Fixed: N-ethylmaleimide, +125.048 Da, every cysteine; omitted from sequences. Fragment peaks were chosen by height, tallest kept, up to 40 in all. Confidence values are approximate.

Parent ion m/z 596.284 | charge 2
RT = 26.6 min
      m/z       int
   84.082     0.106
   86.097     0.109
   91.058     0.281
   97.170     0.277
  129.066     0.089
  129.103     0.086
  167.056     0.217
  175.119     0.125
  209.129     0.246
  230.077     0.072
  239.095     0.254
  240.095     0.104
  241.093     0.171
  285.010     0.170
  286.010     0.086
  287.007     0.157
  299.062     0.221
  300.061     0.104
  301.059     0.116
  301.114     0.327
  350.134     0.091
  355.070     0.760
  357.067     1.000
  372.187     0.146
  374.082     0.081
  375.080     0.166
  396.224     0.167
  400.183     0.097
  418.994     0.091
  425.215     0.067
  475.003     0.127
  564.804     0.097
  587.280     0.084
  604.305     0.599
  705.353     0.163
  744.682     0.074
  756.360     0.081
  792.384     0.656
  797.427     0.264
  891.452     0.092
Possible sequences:
- AGGDVSTPGSTSR (prob. 99%)
Mods: none
Formula: C46H78N16O21
Calculated mass: 1190.5527 Da
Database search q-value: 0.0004
Assigned peaks:
mz,ion
129.066,b2
175.119,y1
230.077,GGD internal
301.114,b4
372.187,a5
400.183,b5
587.280,prec-H2O++
604.305,y6
705.353,y7
792.384,y8
891.452,y9

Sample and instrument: organism=Drosophila melanogaster. The sample: strain: S2R+; material: cells; genotype: control knockdown (lacZ dsRNA). The protease here was trypsin. The fragmentation method was HCD, and the measurements were made on Q Exactive Plus.